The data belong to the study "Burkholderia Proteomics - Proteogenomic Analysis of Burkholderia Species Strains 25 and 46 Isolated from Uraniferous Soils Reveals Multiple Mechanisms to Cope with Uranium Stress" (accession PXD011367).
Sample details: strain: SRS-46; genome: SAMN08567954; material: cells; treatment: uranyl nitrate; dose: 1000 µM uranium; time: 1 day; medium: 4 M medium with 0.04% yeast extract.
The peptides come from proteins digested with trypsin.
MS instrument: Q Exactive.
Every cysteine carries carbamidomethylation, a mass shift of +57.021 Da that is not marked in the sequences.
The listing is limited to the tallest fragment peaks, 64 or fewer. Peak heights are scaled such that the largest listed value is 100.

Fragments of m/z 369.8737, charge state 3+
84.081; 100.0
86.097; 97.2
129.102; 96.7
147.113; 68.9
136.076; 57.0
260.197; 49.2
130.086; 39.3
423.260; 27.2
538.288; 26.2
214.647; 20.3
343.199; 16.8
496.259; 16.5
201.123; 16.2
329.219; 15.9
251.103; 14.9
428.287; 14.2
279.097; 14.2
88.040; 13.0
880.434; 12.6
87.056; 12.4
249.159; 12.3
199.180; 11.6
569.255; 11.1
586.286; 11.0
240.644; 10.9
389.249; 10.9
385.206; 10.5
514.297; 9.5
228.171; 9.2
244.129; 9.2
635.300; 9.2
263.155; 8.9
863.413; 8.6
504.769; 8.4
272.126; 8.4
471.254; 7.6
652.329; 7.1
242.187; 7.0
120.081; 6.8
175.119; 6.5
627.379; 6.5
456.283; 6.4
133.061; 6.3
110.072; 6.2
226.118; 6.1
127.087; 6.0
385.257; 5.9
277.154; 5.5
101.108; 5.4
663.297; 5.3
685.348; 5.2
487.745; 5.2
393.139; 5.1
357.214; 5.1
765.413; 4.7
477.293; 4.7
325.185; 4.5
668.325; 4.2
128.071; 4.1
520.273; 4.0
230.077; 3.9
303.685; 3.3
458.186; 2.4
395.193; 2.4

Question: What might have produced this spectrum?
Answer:
  VKDINDYLK (prob. 0.99)

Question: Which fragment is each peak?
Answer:
147.113  y1
260.197  y2
423.260  y3
538.288  y4
652.329  y5
765.413  y6
880.434  y7
504.769  y8²⁺
228.171  b2
343.199  b3
456.283  b4
685.348  b6
129.102  y1-H2O
130.086  y1-NH3
242.187  y2-H2O
520.273  y4-H2O
635.300  y5-NH3
863.413  y7-NH3
496.259  y8-NH3²⁺
325.185  b3-H2O
277.154  b5-NH3²⁺
668.325  b6-NH3
428.287  a4
230.077  internal ND
244.129  internal KD
251.103  internal DY-CO
279.097  internal DY
357.214  internal KDI
393.139  internal NDY
458.186  internal DIND
471.254  internal KDIN
84.081  immonium K-NH3
86.097  immonium L/I
87.056  immonium N
88.040  immonium D
101.108  immonium K
136.076  immonium Y

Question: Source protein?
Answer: Polyribonucleotide nucleotidyltransferase (pnp, A0A103Z2Z1, Burkholderia cepacia), residues 666 to 674 (not unique: other genes encoding it, 1).

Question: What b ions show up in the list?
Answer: b2, b3, b4 and b6.

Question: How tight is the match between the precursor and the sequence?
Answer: Since the calculated m/z is 369.8730, the error works out to +1.9 ppm.

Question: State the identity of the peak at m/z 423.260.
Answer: m/z 423.260 is assigned as y3, that is, the last 3 residues (YLK), charge 1+.